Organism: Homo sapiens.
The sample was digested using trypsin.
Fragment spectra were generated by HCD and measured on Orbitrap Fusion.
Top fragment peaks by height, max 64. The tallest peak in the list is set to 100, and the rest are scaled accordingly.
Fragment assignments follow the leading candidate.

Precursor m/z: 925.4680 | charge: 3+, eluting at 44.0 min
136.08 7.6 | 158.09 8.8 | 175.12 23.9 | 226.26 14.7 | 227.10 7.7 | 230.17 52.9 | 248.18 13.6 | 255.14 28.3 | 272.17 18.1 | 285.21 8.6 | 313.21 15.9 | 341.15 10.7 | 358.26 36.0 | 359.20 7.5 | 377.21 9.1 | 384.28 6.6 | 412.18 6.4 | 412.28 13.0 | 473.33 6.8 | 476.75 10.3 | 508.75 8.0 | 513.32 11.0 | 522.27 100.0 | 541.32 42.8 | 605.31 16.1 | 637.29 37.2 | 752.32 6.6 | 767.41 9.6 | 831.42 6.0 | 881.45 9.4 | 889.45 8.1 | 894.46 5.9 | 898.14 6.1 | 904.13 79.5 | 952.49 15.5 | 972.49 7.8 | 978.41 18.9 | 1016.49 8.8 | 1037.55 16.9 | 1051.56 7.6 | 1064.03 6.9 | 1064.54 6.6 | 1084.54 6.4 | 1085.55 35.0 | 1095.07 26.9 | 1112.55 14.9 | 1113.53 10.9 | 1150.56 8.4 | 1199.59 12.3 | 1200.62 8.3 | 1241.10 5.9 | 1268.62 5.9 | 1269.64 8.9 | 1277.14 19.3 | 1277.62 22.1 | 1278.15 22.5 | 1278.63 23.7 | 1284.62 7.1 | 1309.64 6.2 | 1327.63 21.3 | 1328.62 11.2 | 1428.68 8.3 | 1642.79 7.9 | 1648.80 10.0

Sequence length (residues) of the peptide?
22 residues in total.

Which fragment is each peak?
136.08  imm Y
158.09  y1-NH3
175.12  y1
230.17  whole tag
255.14  y2-NH3
272.17  y2
341.15  int(PEN)
359.20  y3
377.21  b1
412.18  int(PENA)
522.27  y4
541.32  b3-CH4SO
605.31  b3
637.29  y5
752.32  y6
767.41  b5-CH4SO
831.42  b5
881.45  b6-CH4SO
904.13  precursor-CH4SO+++
952.49  b7-CH4SO
972.49  y17++
978.41  y8
1016.49  b7
1051.56  b8-CH4SO
1085.55  y19++
1199.59  y21++
1327.63  y11-NH3
1428.68  y12-NH3
1642.79  y14-NH3

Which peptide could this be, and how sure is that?
- [+229.1629]-M[+15.9949]VEPENAVTITPLRPEDDYSPR (prob. 99%)

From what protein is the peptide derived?
Protein scribble homolog (SCRIB, Q14160), residues 816 to 837.

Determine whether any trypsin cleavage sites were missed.
It has none.

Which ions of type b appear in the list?
b1, b3, b5 and b7.

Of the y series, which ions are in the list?
y1, y2, y3, y4, y5, y6, y8, y17, y19 and y21.